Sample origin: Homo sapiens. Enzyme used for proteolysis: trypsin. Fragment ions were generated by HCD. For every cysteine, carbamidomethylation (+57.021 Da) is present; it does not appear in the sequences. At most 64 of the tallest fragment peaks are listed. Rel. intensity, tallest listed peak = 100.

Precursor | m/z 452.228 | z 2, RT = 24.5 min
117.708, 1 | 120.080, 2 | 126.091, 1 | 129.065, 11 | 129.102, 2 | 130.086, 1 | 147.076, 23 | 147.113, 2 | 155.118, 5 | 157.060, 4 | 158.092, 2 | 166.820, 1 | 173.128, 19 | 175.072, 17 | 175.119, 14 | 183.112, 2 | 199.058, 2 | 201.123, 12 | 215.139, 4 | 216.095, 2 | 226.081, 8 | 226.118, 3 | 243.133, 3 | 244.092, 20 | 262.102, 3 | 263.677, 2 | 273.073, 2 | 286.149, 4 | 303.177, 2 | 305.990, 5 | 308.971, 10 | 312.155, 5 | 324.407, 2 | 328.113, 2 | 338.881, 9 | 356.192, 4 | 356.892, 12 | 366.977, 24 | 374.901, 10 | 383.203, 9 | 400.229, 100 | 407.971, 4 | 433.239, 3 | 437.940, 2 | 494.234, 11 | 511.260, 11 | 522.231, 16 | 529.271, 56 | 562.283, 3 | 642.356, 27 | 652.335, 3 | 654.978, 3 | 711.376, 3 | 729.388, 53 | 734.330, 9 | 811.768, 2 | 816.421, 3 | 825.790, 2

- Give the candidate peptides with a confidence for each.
    SSSLEPQR (almost certain)

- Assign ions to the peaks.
  400.229  y3
529.271  y4
729.388  y6
642.356  y5
147.076  a2
244.092  b3-H2O
173.128  int. SL-CO
175.072  b2
175.119  y1
201.123  int. SL
511.260  y4-H2O
383.203  y3-NH3
356.192  y6-H2O++
157.060  b2-H2O
215.139  int. LE-CO
286.149  y2-NH3
243.133  int. LE
262.102  b3
711.376  y6-H2O
816.421  y7
226.118  int. PQ
183.112  int. SL-H2O
303.177  y2
158.092  y1-NH3

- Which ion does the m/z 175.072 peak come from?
  At m/z 175.072 the ion is b2, which denotes the first 2 residues (SS), charge 1+.

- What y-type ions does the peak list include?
  y1, y2, y3, y4, y5, y6 and y7.